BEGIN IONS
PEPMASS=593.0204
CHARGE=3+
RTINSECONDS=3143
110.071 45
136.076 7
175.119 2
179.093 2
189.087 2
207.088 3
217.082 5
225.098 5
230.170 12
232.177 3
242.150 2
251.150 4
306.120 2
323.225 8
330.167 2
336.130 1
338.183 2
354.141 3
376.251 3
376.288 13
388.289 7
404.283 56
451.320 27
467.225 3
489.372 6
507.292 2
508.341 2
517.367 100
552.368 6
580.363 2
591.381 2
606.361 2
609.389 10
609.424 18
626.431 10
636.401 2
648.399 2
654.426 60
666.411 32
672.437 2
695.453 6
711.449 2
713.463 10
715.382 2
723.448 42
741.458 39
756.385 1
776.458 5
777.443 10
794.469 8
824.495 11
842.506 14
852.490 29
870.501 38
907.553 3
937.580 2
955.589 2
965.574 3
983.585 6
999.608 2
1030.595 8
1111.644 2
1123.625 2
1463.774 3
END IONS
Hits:
#1 [+304.2071]-VIHSELQGGTK[+304.2071] (0.99)
Elemental formula: C66[13C]14H135N17[15N]4O23 | Precursor mass error: +0.2 ppm | Intensity explained: 84% | Source protein: CD109 antigen (Cd109, Q8R422) | Residues: 1035-1045 | Taxon: Mus musculus | Precursor neutral mass: 1776.039 Da | Residues the ladder does not order: none
Identified fragments: imm H 110.071 | int SE-28 189.087 | int HS-18 207.088 | int SE 217.082 | int HS 225.098 | int LQ 242.150 | int IH 251.150 | int SEL 330.167 | int HSE-18 336.130 | int IHS 338.183 | int HSE 354.141 | a1 376.288 | b1 404.283 | y1 451.320 | int IHSE 467.225 | a2 489.372 | b2 517.367 | y2 552.368 | y3-18 591.381 | y3 609.389 | a3 626.431 | y4-18 648.399 | b3 654.426 | y4 666.411 | a4 713.463 | b4-18 723.448 | b4 741.458 | y5-18 776.458 | y5-17 777.443 | y5 794.469 | a5 842.506 | b5-18 852.490 | b5 870.501 | y6 907.553 | a6 955.589 | b6-18 965.574 | b6 983.585 | b7 1111.644 | y8 1123.625

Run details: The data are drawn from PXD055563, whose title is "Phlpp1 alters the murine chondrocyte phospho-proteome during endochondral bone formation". The sample material stems from Mus musculus. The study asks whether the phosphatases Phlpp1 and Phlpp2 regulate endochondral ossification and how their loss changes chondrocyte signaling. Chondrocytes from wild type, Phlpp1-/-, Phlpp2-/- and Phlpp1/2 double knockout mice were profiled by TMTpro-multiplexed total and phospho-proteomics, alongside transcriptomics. Sample details: material: chondrocytes; extract: total protein (unenriched); fraction: 08. Proteins were subjected to digestion with trypsin. The instrument in this experiment was Orbitrap Fusion Lumos.